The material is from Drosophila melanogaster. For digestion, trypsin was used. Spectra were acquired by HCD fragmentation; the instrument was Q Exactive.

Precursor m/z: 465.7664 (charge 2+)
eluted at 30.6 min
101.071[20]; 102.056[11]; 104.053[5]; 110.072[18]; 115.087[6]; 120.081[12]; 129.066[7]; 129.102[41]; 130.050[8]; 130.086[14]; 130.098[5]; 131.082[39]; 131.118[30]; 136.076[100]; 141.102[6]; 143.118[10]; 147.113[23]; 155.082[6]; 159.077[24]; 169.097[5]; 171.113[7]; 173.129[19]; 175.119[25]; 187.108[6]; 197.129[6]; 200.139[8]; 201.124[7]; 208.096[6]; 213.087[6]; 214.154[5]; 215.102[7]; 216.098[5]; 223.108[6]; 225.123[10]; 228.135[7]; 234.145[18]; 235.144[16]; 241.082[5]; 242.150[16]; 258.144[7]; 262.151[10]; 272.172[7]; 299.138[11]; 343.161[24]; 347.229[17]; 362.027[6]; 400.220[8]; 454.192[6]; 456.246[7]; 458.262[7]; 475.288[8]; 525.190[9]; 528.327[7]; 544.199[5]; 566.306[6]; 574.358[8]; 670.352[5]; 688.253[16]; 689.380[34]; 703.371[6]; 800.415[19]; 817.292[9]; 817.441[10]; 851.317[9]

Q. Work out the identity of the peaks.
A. 147.113 = y1, 234.145 = y2, 347.229 = y3, 475.288 = y4, 574.358 = y5, 689.380 = y6, 817.441 = y7, 242.150 = b2, 456.246 = b4, 129.102 = y1-H2O, 130.086 = y1-NH3, 458.262 = y4-NH3, 800.415 = y7-NH3, 400.220 = y7-H2O++, 225.123 = b2-NH3, 214.154 = a2, 343.161 = internal QDV, 101.071 = imm(Q)

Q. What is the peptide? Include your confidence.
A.
1. LQDVQLSK [99%]

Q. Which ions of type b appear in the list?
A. b2 and b4.

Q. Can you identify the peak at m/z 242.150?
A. That's b2 at m/z 242.150, in other words the first 2 residues (LQ), charge 1+.

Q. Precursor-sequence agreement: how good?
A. The error is +0.1 ppm, given a calculated m/z of 465.7664.

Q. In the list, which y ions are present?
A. y1, y2, y3, y4, y5, y6 and y7.